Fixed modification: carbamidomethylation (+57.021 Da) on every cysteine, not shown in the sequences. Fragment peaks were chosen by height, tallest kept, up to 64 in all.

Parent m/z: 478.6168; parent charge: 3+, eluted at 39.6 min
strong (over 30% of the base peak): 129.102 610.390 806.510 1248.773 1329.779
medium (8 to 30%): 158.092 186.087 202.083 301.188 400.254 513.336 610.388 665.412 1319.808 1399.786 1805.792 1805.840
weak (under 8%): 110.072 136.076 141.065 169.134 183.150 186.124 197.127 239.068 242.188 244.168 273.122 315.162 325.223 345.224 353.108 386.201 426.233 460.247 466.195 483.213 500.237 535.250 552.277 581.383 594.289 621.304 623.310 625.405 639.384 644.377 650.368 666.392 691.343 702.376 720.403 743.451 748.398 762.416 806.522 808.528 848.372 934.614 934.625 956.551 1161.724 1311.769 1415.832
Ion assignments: 244.168 [y_2 +PK]; 301.188 [y_3 +G]; 400.254 [y_4 +V]; 513.336 [y_5 +L]; 610.390 [y_6 +P]; 806.510 [y_8 +PV]; 934.614 [y_9 +K]; 1161.724 [y_11 +NL]; 1248.773 [y_12 +S]; 1319.808 [y_13 +A]; 186.087 [b_2 +NA]; 273.122 [b_3 +S]; 500.237 [b_5 +NL]; 644.377 [b_13^2]; 129.102 [y_1-H2O]; 483.213 [b_5-NH3]; 158.092 [a_2]; 169.134 [PV-CO internal]; 197.127 [PV internal]; 202.083 [SN internal]; 242.188 [LK internal]; 325.223 [KPV internal]; 386.201 [ASNL internal]
Proposed sequence: NASNLKPVPLVGPK [99%]
Modifications: none; Formula: C65H112N18O18; Calculated mass: 1432.8402 Da; Mass error: -8.1 ppm; Matched intensity: 65%; Protein: Saccharopine dehydrogenase-like oxidoreductase (SCCPDH, G2HEX1); Residues: 215-228; Neutral mass: 1432.829 Da

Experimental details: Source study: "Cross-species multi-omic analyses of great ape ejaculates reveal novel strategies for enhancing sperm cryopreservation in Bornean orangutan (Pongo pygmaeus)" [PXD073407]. The study's record names Pan troglodytes and Pongo pygmaeus. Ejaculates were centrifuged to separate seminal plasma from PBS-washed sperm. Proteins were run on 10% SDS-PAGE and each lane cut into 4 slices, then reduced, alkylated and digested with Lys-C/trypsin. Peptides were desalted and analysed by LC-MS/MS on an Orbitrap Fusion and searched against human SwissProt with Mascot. Recorded for this sample: material: sperm cells. Protease for the digest: trypsin. Instrument of acquisition: Orbitrap Fusion.